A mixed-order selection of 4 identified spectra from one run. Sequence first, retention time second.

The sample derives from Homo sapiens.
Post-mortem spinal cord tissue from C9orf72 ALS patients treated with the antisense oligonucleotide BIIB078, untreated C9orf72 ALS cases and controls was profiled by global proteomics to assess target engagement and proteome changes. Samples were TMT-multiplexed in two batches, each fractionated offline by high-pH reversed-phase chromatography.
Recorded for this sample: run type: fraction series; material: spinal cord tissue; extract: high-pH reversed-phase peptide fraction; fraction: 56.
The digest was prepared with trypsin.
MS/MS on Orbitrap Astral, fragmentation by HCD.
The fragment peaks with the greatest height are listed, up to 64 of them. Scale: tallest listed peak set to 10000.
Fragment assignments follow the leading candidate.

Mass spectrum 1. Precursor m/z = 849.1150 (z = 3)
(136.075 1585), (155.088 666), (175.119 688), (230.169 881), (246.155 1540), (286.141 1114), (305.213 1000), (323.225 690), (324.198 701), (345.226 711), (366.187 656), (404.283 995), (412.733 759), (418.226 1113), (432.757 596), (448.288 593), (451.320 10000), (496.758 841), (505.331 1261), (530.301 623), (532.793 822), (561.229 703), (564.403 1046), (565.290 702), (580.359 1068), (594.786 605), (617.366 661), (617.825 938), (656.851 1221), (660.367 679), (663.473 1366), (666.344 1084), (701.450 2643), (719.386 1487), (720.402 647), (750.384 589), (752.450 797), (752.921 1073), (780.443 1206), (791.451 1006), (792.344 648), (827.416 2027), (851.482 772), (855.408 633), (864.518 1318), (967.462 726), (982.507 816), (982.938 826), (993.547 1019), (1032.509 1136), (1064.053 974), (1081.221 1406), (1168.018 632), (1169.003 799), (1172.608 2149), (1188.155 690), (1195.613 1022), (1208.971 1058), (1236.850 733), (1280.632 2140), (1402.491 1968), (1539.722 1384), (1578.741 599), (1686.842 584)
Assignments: y1 451.320; y2 580.359; y4 780.443; y5 851.482; y8 1195.613; b1 404.283; b2 505.331; b4 701.450; b5 864.518; b6 993.547; imm. Y 136.075; intact tag 305.213
Proposed peptide: (+304.21)-VTPVYESNGVTDQAEAEK(+304.21)
Estimated confidence: 0.99
tR = 6.0 min

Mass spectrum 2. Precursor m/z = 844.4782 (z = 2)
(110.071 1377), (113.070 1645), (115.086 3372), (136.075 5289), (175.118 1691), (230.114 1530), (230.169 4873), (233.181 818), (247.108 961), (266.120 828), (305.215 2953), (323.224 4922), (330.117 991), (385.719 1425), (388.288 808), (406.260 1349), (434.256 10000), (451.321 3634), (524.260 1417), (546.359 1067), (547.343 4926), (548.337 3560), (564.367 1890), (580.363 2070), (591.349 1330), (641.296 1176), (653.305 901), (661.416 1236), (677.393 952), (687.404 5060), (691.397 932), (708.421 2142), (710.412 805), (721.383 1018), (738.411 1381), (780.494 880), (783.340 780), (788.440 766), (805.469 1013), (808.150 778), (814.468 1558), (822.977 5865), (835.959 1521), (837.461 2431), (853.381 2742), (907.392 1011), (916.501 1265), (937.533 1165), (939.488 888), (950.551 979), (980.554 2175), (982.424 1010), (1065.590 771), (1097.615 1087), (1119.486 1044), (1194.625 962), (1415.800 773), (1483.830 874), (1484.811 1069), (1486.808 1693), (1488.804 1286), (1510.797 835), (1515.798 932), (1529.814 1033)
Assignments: y1 451.321; y2 580.363; y3 708.421; y4 837.461; y5 950.551; y6 1097.615; b1 434.256; b2 591.349; b3 738.411; y3-NH3 691.397; b3-NH3 721.383; a1 406.260; a3 710.412; precursor-NH3++ 835.959; intact tag 305.215
Proposed peptide: (+304.21)-ER(+0.98)FIEQEK(+304.21)
Estimated confidence: 0.90
tR = 4.6 min

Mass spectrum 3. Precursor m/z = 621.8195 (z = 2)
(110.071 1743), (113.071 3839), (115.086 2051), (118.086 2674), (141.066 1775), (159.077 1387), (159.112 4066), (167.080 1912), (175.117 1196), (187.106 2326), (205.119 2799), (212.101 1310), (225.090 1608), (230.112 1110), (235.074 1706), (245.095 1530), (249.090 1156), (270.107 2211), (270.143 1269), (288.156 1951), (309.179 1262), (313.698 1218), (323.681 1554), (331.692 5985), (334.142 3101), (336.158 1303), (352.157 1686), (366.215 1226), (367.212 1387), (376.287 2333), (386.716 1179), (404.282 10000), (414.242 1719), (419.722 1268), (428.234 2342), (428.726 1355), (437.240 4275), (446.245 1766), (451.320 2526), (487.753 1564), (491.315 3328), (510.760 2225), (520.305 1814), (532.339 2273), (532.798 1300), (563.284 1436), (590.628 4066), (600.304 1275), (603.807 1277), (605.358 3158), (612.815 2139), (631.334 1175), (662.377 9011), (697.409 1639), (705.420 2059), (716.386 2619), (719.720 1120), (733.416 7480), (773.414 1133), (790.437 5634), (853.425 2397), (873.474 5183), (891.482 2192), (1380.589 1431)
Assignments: y1 118.086; y2 205.119; y3 352.157; b1 404.282; b2 491.315; b3 605.358; b4 662.377; b5 733.416; b6 790.437; b7 891.482; y2-H2O 187.106; y3-CH4SO 288.156; y3-H2O 334.142; b5-NH3 716.386; b6-NH3 773.414; b7-H2O 873.474; a1 376.287; a5 705.420; precursor-H2O++ 612.815; int. GT-H2O 141.066; int. GT 159.077; int. AGT-H2O 212.101; int. AGT 230.112; int. M(+15.99)S 235.074; int. TM(+15.99) 249.090
Proposed peptide: (+304.21)-VSNGAGTM(+15.99)SV
Estimated confidence: 0.99
tR = 2.4 min

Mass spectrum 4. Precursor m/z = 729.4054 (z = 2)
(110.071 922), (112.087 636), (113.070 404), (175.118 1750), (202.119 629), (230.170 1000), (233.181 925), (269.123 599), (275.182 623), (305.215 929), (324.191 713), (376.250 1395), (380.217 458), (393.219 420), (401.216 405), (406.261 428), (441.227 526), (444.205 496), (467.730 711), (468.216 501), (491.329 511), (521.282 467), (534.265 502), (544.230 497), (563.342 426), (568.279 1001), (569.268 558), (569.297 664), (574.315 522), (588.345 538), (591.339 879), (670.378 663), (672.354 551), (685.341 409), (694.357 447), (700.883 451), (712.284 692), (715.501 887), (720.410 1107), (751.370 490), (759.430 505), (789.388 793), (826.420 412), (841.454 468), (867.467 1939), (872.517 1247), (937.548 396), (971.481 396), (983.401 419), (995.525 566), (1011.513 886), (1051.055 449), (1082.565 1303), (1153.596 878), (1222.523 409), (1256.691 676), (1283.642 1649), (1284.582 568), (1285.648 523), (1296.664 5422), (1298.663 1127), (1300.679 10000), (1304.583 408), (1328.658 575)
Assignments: y1 175.118; y3 401.216; y8 867.467; y9 995.525; y10 1082.565; b1 376.250; b3 591.339; b5 759.430; b6 872.517; y5-H2O 568.279; y5-NH3 569.268; b3-NH3 574.315; b4-H2O 670.378; a3 563.342; imm. R-NH3 112.087; intact tag 305.215
Proposed peptide: (+304.21)-ASQPALQGPER
Estimated confidence: 0.99
tR = 1.9 min